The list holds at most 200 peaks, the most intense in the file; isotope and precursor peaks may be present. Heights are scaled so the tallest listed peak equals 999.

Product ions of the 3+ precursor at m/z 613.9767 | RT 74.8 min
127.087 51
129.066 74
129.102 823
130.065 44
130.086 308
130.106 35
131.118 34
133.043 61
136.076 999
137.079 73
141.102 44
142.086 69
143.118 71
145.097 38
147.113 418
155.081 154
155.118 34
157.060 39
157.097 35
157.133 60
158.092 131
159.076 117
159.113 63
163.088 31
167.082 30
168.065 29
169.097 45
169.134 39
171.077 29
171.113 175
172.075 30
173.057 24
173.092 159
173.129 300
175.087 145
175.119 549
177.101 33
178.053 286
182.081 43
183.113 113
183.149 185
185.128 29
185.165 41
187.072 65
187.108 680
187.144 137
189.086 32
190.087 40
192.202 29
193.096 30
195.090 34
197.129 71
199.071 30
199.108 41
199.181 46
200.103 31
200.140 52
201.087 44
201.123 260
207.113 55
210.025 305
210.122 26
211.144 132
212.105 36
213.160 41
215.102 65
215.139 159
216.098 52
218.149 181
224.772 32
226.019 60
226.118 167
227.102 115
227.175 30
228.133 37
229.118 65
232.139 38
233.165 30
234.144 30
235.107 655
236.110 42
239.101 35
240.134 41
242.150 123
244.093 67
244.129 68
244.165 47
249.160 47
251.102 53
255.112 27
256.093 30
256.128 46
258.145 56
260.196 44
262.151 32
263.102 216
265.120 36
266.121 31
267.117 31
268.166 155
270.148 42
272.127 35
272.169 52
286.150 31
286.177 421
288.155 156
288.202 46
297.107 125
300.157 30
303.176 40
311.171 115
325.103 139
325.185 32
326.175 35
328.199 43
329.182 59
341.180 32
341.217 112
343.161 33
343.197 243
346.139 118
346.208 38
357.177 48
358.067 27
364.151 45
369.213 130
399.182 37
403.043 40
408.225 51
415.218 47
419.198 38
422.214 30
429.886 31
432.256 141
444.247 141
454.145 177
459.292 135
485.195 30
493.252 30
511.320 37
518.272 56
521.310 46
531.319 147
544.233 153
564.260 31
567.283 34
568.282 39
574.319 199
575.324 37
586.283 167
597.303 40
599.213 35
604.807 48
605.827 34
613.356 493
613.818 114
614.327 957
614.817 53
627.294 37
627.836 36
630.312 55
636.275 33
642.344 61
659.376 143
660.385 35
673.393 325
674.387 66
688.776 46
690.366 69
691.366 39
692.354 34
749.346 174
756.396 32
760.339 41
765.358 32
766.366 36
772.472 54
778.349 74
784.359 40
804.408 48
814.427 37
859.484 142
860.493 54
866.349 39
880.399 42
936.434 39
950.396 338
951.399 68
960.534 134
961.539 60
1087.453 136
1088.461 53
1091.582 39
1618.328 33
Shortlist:
* KDVDGAYMTK[+58.0055]VDLQAK, 75%
Peak labels: 147.113 [y1]; 218.149 [y2]; 346.208 [y3]; 459.292 [y4]; 574.319 [y5]; 673.393 [y6]; 859.484 [y7]; 960.534 [y8]; 1091.582 [y9]; 244.129 [b2]; 343.197 [b3]; 586.283 [b6]; 749.346 [b7]; 129.102 [y1-H2O]; 130.086 [y1-NH3]; 200.140 [y2-H2O]; 201.123 [y2-NH3]; 328.199 [y3-H2O]; 329.182 [y3-NH3]; 226.118 [b2-H2O]; 227.102 [b2-NH3]; 325.185 [b3-H2O]; 244.093 [internal DGA]; 343.161 [internal VDGA]; 357.177 [internal DLQ]; 419.198 [internal MTK[+58.0055]]; 136.076 [immonium Y]; 130.106 [y1-H2O M+1]; 137.079 [immonium Y M+1]; 575.324 [y5 M+1]; 860.493 [y7 M+1]; 961.539 [y8 M+1]

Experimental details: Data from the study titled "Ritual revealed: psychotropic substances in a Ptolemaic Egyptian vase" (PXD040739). Sample conditions: material: archaeological vase residue (pulverized pottery); extract: SDS digest with trypsin (S-Trap). The peptides result from digestion with trypsin. Fragmentation was carried out by HCD, with Q Exactive Plus as the instrument.